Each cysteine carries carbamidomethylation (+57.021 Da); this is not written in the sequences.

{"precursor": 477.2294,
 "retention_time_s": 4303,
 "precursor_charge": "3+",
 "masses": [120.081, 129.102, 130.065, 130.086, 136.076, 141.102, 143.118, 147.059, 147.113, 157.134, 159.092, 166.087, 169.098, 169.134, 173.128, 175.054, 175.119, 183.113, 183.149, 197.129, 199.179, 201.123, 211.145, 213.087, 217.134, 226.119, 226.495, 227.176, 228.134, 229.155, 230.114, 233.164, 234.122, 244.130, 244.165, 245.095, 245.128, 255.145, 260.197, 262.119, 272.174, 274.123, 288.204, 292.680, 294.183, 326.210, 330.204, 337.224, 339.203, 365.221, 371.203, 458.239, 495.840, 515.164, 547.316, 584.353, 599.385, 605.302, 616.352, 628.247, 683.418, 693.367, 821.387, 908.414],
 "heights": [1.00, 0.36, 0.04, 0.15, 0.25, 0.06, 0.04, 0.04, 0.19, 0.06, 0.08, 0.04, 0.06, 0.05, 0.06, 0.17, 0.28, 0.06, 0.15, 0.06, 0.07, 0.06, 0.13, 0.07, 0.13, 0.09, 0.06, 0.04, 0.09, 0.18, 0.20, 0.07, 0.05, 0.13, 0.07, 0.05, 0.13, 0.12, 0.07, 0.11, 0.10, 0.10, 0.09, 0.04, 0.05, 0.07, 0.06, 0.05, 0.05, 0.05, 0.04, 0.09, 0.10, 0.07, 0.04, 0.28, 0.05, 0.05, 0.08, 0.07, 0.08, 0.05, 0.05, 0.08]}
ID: FNFLSTDFSHSK [confident]
Modified residues: none
Chemical formula: C66H92N16O20
Intensity explained: 32%
Cleavages seen: 7 of 11
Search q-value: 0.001
Stretches of unproven order: F1-N2, F3-L4, T6-D7, H10-S11
Matched peaks: 147.113 y1 | 371.203 y3 | 458.239 y4 | 605.302 y5 | 821.387 y7 | 908.414 y8 | 262.119 b2 | 129.102 y1-H2O | 130.086 y1-NH3 | 245.095 b2-NH3 | 234.122 a2 | 120.081 Imm-F

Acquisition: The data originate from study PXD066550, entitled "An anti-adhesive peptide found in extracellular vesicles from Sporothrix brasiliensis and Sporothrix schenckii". Species of origin: Sporothrix sp. The enzyme used for digestion was trypsin. Data were collected with HCD fragmentation on Orbitrap Exploris 480.